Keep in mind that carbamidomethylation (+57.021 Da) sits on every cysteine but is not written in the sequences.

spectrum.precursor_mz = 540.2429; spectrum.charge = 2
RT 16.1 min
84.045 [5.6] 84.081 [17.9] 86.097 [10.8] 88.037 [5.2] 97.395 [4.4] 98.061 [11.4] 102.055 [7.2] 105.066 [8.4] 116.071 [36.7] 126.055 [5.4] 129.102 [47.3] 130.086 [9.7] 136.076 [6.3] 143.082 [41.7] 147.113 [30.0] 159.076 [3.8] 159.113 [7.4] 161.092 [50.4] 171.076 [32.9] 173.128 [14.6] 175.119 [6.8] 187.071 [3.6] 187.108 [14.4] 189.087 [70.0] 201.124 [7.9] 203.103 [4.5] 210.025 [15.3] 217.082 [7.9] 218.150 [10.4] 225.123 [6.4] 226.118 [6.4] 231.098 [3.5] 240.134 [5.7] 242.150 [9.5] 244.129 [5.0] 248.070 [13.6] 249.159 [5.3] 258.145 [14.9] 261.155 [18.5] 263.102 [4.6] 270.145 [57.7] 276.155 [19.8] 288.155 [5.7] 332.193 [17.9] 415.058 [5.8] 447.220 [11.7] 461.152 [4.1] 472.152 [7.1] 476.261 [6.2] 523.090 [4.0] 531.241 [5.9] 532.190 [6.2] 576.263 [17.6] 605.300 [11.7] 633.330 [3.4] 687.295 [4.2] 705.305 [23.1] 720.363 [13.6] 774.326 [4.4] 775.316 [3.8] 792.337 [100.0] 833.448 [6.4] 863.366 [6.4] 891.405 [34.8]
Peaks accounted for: 147.113 -> y1, 261.155 -> y2, 332.193 -> y3, 447.220 -> y4, 576.263 -> y5, 705.305 -> y6, 792.337 -> y7, 891.405 -> y8, 189.087 -> b2, 288.155 -> b3, 129.102 -> y1-H2O, 130.086 -> y1-NH3, 244.129 -> y2-NH3, 687.295 -> y6-H2O, 774.326 -> y7-H2O, 775.316 -> y7-NH3, 171.076 -> b2-H2O, 270.145 -> b3-H2O, 161.092 -> a2, 531.241 -> precursor-H2O^2+, 159.076 -> int DA-CO, 159.113 -> int VS-CO, 173.128 -> int TV-CO, 187.071 -> int DA, 187.108 -> int VS, 201.124 -> int TV, 217.082 -> int SE, 461.152 -> int SEED, 84.045 -> imm. E-H2O, 84.081 -> imm. K-NH3, 102.055 -> imm. E
Best candidate: STVSEEDANK
Conf.: probable, 90%
Close rivals: none
Modifications: none; Intensity explained: 66%; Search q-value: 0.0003; Stretches of unproven order: S1-T2

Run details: Species: Porites lobata. Conditions of this sample: material: coral fragment; extract: host S9 post-mitochondrial protein fraction, tryptic digest. Protein cleavage by trypsin. Run on Q Exactive, fragmented with HCD.